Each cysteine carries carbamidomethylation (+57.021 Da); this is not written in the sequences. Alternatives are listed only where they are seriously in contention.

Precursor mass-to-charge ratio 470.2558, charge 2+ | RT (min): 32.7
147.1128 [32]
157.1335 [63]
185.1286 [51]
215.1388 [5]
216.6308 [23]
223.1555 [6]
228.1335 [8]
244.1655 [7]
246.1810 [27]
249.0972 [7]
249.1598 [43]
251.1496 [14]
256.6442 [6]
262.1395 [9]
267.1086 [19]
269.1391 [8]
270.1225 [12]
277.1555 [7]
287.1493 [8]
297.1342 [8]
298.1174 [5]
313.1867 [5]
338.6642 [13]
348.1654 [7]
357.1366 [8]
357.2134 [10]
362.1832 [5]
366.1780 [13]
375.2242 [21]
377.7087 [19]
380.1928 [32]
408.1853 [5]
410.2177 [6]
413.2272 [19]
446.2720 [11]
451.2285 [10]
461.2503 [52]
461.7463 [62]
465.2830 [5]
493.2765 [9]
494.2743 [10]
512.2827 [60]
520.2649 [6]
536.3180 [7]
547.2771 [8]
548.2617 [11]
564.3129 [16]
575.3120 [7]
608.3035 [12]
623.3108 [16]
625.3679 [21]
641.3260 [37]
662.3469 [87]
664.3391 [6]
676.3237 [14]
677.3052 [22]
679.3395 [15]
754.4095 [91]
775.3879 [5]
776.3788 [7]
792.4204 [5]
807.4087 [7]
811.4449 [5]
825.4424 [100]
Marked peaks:
ion	m/z
y1 +K	147.1128
y2 +V	246.1810
y3 +E	375.2242
y4 +H	512.2827
y4++	256.6442
y5 +L	625.3679
y5++	313.1867
y6 +W	811.4449
y3-H2O	357.2134
y4-H2O	494.2743
b2-H2O	297.1342
b2-NH3	298.1174
b3-H2O	410.2177
b4-H2O	547.2771
b4-NH3	548.2617
b5-H2O	676.3237
b5-NH3	677.3052
b5-H2O++	338.6642
b6-H2O	775.3879
b6-NH3	776.3788
a2	287.1493
p-H2O++	461.2503
p-NH3++	461.7463
internal HEV-H2O	348.1654
internal LHE-H2O	362.1832
internal HEV	366.1780
internal LHE	380.1928
Likeliest peptide: QWLHEVK - 99%
PTMs: none
Molecular formula: C44H66N12O11
Calculated mass: 938.4974 Da
Error: -0.4 ppm
Intensity explained: 38%
Organism: Bos taurus
Precursor neutral mass: 938.497 Da
Residues the ladder does not order: none
Apparently also in the isolation window: IAIEHLDK, charge 2, m/z 469.77; its peaks: b2 185.1286, y2 262.1395, b5 564.3129, y5 641.3260, y6 754.4095, b7 792.4204, y7 825.4424

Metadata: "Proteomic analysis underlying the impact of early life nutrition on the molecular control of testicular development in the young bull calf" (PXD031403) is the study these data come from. The sample was prepared from Bos taurus. Sample details: material: testes parenchyma. The peptides result from digestion with trypsin. The measurements used Q Exactive as the mass spectrometer and HCD for fragmentation.